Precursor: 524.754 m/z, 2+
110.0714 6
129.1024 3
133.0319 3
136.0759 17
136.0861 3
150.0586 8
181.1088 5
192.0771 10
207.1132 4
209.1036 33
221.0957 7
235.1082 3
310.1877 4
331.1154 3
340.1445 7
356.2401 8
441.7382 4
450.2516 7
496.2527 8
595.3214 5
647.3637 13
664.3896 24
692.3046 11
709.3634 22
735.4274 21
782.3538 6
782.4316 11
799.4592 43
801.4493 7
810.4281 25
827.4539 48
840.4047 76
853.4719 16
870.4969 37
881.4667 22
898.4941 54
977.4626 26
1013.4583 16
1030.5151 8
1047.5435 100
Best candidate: AHMNVGRTY
Certainty: 0.99
Not ruled out: none close
PTMs: none | Theoretical neutral mass: 1047.4920 Da | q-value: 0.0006 | Source protein: Protein O-mannosyl-transferase TMTC3 (TMTC3, Q6ZXV5)
Labelled peaks: {"496.2527": "y4", "595.3214": "y5 +V", "709.3634": "y6 +N", "840.4047": "y7 +M", "977.4626": "y8 +H", "209.1036": "b2 +AH", "340.1445": "b3 +M", "181.1088": "a2", "110.0714": "imm. H", "136.0759": "imm. Y"}
Probably mixed in: RKAPPNYAM (2+, m/z 524.27): y1 150.0586, y2 221.0957, b3 356.2401, b6 664.3896, y6 692.3046, b7 827.4539, b8 898.4941

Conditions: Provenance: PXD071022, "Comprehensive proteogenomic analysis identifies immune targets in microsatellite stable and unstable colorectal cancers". Sample species: Homo sapiens. Experimental condition: material: primary tumor tissue (colon); clinical group: colorectal adenocarcinoma; extract: HLA class I peptides (W6/32 immunoprecipitation). The spectra come from peptides that were not subjected to protease digestion. For these measurements the instrument was Orbitrap Ascend.